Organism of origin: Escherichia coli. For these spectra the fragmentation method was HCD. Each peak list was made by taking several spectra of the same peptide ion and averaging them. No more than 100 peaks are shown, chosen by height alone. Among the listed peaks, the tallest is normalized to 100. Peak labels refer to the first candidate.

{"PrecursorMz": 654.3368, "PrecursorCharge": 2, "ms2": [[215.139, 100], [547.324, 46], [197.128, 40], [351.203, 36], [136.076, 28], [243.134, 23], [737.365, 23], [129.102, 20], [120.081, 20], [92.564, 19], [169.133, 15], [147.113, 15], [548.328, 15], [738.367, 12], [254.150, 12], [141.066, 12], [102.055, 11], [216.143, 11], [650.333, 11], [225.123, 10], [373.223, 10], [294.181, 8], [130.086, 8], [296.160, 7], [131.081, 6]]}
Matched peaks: 147.113 y1+ +K | 294.181 y2+ +F | 351.203 y3+ +G | 547.324 y5+ +PV | 650.333 y6+ +C | 737.365 y7+ +S | 243.134 b2+ +EL | 129.102 y1-H2O+ | 130.086 y1-NH3+ | 225.123 b2-H2O+ | 296.160 b3-H2O+ | 102.055 a1+ | 215.139 a2+ | 169.133 int PV-CO | 197.128 int PV | 254.150 int PVG | 120.081 F immonium | 216.143 a2+ M+1 | 548.328 y5+ M+1 | 738.367 y7+ M+1
Putative IDs:
1) ELASGLSCPVGFK [confident]
PTMs: none; Calculated mass: 1306.6591 Da; Cleavages seen: 7 of 12; Organism: Escherichia coli